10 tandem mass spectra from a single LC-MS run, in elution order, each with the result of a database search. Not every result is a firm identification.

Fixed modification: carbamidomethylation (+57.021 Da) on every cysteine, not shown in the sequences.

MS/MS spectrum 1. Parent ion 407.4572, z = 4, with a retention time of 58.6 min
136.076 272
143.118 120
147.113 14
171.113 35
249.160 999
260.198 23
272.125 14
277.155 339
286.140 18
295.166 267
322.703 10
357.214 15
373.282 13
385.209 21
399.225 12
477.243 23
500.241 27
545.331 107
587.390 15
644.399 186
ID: unassigned

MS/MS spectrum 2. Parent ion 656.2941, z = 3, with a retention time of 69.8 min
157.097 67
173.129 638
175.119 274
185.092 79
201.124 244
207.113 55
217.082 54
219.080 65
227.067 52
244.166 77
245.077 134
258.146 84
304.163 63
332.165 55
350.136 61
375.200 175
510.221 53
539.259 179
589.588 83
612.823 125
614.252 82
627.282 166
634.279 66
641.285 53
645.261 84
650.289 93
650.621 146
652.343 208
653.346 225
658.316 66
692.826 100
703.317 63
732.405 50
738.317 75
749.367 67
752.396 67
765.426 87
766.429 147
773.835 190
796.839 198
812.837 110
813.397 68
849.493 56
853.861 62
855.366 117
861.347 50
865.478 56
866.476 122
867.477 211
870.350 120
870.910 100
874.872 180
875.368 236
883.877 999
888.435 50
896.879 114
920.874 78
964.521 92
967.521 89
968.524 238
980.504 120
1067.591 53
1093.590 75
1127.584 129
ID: SLGYAYVNFQQPADAER with a calcium ion in place of two protons (+37.947 Da); the site is not settled
Posterior probability: 40%
Alternatives: anything else (prob. 60%)
Fragment ions: 173.13 = a2, 175.12 = y1, 201.12 = b2, 258.15 = b3, 304.16 = y2, 375.20 = y3, 589.59 = y15(3+), 627.28 = y16(3+), 650.29 = parent-18(3+), 650.62 = parent-17(3+), 738.32 = y12(2+), 773.84 = y13(2+), 855.37 = y14(2+), 874.87 = y15-18(2+), 875.37 = y15-17(2+), 883.88 = y15(2+)

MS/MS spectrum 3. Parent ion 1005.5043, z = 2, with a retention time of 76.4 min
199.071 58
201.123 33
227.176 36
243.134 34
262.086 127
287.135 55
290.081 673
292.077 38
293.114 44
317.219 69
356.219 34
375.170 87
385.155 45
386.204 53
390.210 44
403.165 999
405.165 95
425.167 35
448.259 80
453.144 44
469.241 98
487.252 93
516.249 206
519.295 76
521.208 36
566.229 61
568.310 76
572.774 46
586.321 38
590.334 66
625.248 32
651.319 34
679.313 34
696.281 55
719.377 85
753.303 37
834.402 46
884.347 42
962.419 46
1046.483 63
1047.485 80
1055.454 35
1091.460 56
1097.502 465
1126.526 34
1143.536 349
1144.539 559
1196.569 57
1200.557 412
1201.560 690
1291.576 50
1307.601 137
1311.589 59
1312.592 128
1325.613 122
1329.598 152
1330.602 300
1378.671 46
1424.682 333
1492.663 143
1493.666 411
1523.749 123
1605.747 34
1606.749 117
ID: TVTNAVVT(+27.99)VPAYFNDSQR
Posterior probability: 40%
Alternatives: anything else (prob. 60%)
Fragment ions: 201.12 = b2, 390.21 = y3, 469.24 = b5-18, 487.25 = b5, 568.31 = b6-18, 586.32 = b6, 1097.50 = y9, 1196.57 = y10, 1307.60 = y11-18, 1325.61 = y11, 1424.68 = y12, 1523.75 = y13

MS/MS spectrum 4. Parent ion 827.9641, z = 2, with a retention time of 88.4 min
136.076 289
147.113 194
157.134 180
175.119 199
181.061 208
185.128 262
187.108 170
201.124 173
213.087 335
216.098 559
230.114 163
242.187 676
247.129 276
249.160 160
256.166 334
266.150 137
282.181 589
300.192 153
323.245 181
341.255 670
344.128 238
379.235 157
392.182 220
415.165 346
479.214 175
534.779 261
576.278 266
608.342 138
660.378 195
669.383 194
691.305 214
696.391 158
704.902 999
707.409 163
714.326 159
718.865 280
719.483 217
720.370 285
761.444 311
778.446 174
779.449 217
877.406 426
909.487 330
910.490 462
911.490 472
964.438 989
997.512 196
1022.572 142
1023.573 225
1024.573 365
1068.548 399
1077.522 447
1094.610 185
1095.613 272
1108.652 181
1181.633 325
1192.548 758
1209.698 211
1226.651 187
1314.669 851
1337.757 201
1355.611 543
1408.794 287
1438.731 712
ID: LKVPPAINQFTQALD
Posterior probability: 99%
Alternatives: none close
Modified residues: none; Elemental formula: C76H123N19O22; Precursor mass error: +2.8 ppm; Backbone bonds with an ion: 8 of 14
Fragment ions: 242.19 = b2, 247.13 = y2, 266.15 = PPA internal, 282.18 = PAI internal, 323.25 = b3-18, 341.26 = b3, 379.24 = PPAI internal, 660.38 = b12-18(2+), 669.38 = b12(2+), 696.39 = b13-17(2+), 704.90 = b13(2+), 719.48 = b7, 761.44 = b14(2+), 1108.65 = b10, 1209.70 = b11, 1314.67 = y12, 1337.76 = b12, 1408.79 = b13

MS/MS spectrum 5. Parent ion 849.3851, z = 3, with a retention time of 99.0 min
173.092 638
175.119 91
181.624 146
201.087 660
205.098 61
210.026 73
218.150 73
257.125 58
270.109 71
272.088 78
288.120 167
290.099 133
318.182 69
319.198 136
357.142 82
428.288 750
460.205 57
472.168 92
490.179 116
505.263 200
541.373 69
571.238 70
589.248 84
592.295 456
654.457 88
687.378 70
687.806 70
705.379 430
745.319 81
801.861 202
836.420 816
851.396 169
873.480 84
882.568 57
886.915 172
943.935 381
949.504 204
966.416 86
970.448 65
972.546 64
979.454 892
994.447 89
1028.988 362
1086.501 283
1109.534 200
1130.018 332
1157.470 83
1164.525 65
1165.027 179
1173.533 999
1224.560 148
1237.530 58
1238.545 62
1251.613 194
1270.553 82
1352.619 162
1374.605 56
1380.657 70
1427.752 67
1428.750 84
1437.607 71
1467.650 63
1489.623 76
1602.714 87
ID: AESSDVANAVLDGADCIMLSGETAK with a sodium ion in place of a proton (+21.982 Da) (unlocalised)
Posterior probability: 90%
Alternatives: none close
Fragment ions: 173.09 = a2, 201.09 = b2, 218.15 = y2, 257.13 = ANA internal, 270.11 = b3-18, 272.09 = SSD-18 internal, 288.12 = b3, 290.10 = SSD internal, 319.20 = y3, 357.14 = b4-18, 472.17 = b5-18, 490.18 = b5, 505.26 = y5, 571.24 = b6-18, 589.25 = b6, 592.30 = y6, 705.38 = y7, 745.32 = y14(2+), 801.86 = y15(2+), 836.42 = y8, 851.40 = y16(2+), 886.92 = y17(2+), 943.94 = y18(2+), 949.50 = y9, 970.45 = y19-18(2+), 979.45 = y19(2+), 1028.99 = y20(2+), 1086.50 = y21(2+), 1109.53 = y10, 1130.02 = y22(2+), 1164.53 = y23-18(2+), 1165.03 = y23-17(2+), 1173.53 = y23(2+), 1224.56 = y11, 1352.62 = y13, 1437.61 = b15, 1489.62 = y14, 1602.71 = y15

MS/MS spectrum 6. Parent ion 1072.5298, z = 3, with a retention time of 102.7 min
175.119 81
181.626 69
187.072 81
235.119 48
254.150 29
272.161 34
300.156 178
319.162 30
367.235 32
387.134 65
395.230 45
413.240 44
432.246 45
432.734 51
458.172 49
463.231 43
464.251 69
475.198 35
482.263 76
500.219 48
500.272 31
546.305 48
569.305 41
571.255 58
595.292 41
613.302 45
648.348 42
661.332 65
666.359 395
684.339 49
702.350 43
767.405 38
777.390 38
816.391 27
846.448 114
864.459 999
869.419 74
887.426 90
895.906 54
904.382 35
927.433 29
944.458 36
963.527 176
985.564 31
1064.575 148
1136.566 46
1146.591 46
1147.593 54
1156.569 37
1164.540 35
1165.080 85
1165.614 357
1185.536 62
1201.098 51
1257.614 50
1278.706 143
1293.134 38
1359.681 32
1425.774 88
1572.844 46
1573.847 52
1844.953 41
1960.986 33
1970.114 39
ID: EGLLSMANAGPNTN(+0.98)GSQFFITTVPTPHLDGK
Posterior probability: 80%
Alternatives: EGLLSMANAGPN(+0.98)TNGSQFFITTVPTPHLDGK (prob. 15%)
The fragments leave the site open.
Fragment ions (top candidate): 187.07 = b2, 235.12 = PH internal, 272.16 = a3, 300.16 = b3, 319.16 = y3, 395.23 = b4-18, 413.24 = b4, 432.25 = y4, 432.73 = y8(2+), 463.23 = PHLD internal, 482.26 = y9(2+), 500.27 = b5, 546.31 = PTPHL internal, 569.31 = y5, 613.30 = b6-18, 648.35 = y6-18, 661.33 = PTPHLD internal, 666.36 = y6, 684.34 = b7-18, 702.35 = b7, 767.41 = y7, 816.39 = b8, 846.45 = y8-18, 864.46 = y8, 869.42 = b9-18, 887.43 = b9, 927.43 = b10-17, 944.46 = b10, 963.53 = y9, 1064.58 = y10, 1136.57 = y21(2+), 1156.57 = y22-17(2+), 1165.08 = y22(2+), 1165.61 = y11, 1257.61 = y24(2+), 1278.71 = y12, 1293.13 = y25(2+), 1425.77 = y13, 1572.84 = y14, 1573.85 = y14 iso1, 1844.95 = y17

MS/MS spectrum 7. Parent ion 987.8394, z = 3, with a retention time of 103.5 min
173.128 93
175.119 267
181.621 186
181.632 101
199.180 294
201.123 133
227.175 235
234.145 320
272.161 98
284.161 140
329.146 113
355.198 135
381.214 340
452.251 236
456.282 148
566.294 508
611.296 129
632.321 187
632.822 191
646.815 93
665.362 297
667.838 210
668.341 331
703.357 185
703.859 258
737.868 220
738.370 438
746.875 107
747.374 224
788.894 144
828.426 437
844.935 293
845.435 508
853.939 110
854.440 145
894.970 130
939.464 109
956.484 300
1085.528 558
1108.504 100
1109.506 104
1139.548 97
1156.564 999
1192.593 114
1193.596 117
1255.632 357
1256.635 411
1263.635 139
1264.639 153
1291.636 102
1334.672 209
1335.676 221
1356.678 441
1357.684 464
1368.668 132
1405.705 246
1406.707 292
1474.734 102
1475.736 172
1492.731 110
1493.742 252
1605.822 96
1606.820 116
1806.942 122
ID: ILASALAQHN(+0.98)GDAAASLTVAEQYVNAFSK
Posterior probability: 90%
Alternatives: none close
Modified residues: deamidation on N10; Elemental formula: C130H205N35O44; Precursor mass error: +2.8 ppm; Backbone bonds with an ion: 18 of 28
Fragment ions: 173.13 = SL-28 internal, 199.18 = a2, 201.12 = SL internal, 227.18 = b2, 234.15 = y2, 272.16 = LAS internal, 329.15 = AEQ internal, 381.21 = y3, 452.25 = y4, 456.28 = b5, 566.29 = y5, 632.32 = b13(2+), 632.82 = b13(2+) iso1, 665.36 = y6, 667.84 = b14(2+), 668.34 = b14(2+) iso1, 703.36 = b15(2+), 703.86 = b15(2+) iso1, 737.87 = b16-18(2+), 746.88 = b16(2+), 828.43 = y7, 844.94 = b18-18(2+), 845.44 = b18-18(2+) iso1, 853.94 = b18(2+), 854.44 = b18(2+) iso1, 939.46 = y8-17, 956.48 = y8, 1085.53 = y9, 1156.56 = y10, 1192.59 = b12, 1193.60 = b12 iso1, 1255.63 = y11, 1256.64 = y11 iso1, 1263.64 = b13, 1264.64 = b13 iso1, 1334.67 = b14, 1335.68 = b14 iso1, 1356.68 = y12, 1357.68 = y12 iso1, 1405.71 = b15, 1406.71 = b15 iso1, 1474.73 = b16-18, 1475.74 = b16-18 iso1, 1492.73 = b16, 1605.82 = b17, 1606.82 = b17 iso1

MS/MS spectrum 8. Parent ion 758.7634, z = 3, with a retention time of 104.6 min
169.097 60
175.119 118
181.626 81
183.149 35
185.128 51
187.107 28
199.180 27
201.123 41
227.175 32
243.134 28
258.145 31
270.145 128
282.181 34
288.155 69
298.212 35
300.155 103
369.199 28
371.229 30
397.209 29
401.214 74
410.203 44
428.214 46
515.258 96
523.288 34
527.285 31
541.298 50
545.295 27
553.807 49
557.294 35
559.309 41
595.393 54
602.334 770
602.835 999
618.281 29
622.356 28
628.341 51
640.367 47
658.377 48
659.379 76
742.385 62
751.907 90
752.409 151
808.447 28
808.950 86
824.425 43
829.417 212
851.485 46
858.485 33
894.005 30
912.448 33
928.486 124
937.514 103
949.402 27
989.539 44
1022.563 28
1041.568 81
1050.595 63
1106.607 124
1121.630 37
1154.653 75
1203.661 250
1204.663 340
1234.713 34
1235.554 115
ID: SSLLSAVLGELPPASGLVNVHGR as its M+1 isotope
Posterior probability: 90%
Alternatives: none close
Modified residues: none; Elemental formula: C100H169N29O31; Backbone bonds with an ion: 9 of 22
Fragment ions: 175.12 = y1, 258.15 = SAV internal, 270.15 = b3-18, 288.16 = b3, 300.16 = LGE internal, 369.20 = y3, 371.23 = LSAV internal, 397.21 = GELP internal, 410.20 = PPASG internal, 523.29 = PPASGL internal, 541.30 = b6-18, 545.30 = y11-17(2+), 553.81 = y11(2+), 559.31 = b6, 602.33 = y12(2+), 602.84 = y12(2+) iso1, 640.37 = b7-18, 658.38 = b7, 659.38 = b7 iso1, 751.91 = y15(2+), 752.41 = y15(2+) iso1, 808.45 = y16(2+), 808.95 = y16(2+) iso1, 851.49 = y8, 1041.57 = b22-17(2+), 1106.61 = y11, 1203.66 = y12, 1204.66 = y12 iso1

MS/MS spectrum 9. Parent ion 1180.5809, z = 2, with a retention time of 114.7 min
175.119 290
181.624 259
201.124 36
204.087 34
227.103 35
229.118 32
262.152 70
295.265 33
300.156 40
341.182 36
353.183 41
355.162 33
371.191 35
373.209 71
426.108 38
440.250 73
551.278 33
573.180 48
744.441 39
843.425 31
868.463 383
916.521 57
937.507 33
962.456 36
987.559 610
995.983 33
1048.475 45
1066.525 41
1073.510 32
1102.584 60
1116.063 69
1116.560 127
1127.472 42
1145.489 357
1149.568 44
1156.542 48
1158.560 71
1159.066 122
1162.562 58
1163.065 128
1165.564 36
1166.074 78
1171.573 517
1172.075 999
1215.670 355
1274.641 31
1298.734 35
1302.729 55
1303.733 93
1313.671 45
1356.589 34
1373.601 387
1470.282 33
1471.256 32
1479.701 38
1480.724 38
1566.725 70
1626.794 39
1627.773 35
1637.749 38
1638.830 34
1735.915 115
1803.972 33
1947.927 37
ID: EVAAFAQFGSDLDAATQQLLSR plus a sodium ion in place of a proton (+21.982 Da), site not determined
Posterior probability: 90%
Alternatives: none close
Fragment ions: 175.12 = y1, 201.12 = a2, 229.12 = b2, 262.15 = y2, 300.16 = b3, 353.18 = b4-18, 371.19 = b4, 744.44 = y6, 916.52 = y8, 987.56 = y9, 1066.53 = y20(2+), 1102.58 = y10, 1116.06 = y21(2+), 1116.56 = y21(2+) iso1, 1127.47 = b11-18, 1145.49 = b11, 1171.57 = parent-18(2+), 1172.08 = parent-17(2+), 1215.67 = y11, 1373.60 = b13, 1479.70 = y14-17

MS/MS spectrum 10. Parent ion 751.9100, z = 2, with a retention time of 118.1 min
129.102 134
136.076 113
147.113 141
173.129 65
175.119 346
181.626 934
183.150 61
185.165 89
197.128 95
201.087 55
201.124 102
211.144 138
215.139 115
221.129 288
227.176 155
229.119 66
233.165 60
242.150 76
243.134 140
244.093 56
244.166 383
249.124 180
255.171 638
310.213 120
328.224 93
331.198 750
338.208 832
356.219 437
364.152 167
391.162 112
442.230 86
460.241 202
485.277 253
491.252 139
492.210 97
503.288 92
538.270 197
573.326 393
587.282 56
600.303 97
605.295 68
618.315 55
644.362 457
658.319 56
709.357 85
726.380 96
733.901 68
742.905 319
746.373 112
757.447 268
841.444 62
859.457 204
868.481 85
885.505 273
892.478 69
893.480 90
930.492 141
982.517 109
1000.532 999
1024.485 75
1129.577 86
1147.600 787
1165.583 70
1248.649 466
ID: (+27.99)-ILTFDQLALESPK
Posterior probability: 85%
Alternatives: anything else (prob. 15%)
Modified residues: formylation on the N-terminus; Elemental formula: C69H111N15O22; Precursor mass error: +1.8 ppm; Backbone bonds with an ion: 11 of 12
Fragment ions: 129.10 = y1-18, 147.11 = y1, 197.13 = LT-18 internal, 215.14 = LT internal, 221.13 = TF-28 internal, 227.18 = a2, 242.15 = QL internal, 243.13 = LE internal, 244.09 = DQ internal, 244.17 = y2, 249.12 = TF internal, 255.17 = b2, 328.22 = a3, 331.20 = y3, 338.21 = b3-18, 356.22 = b3, 364.15 = TFD internal, 391.16 = FDQ internal, 442.23 = y4-18, 460.24 = y4, 485.28 = b4-18, 492.21 = TFDQ internal, 503.29 = b4, 573.33 = y5, 600.30 = b5-18, 618.32 = b5, 644.36 = y6, 742.91 = parent-18(2+), 746.37 = b6, 757.45 = y7, 841.44 = b7-18, 859.46 = b7, 868.48 = y8-17, 885.51 = y8, 930.49 = b8, 982.52 = y9-18, 1000.53 = y9, 1147.60 = y10, 1248.65 = y11

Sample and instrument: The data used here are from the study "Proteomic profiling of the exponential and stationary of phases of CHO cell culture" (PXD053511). The sample comes from Cricetulus griseus. Recorded for this sample: strain: CHO-K1GS (non-antibody producing); material: cell pellet; medium: CD FortiCHO with 4 mM L-glutamine; treatment: cycloheximide before harvest; dose: 100 µg/ml for 5 min; time: 96 h (exponential phase). Proteins were proteolysed with trypsin. Fragmentation: HCD; instrument: Orbitrap Eclipse.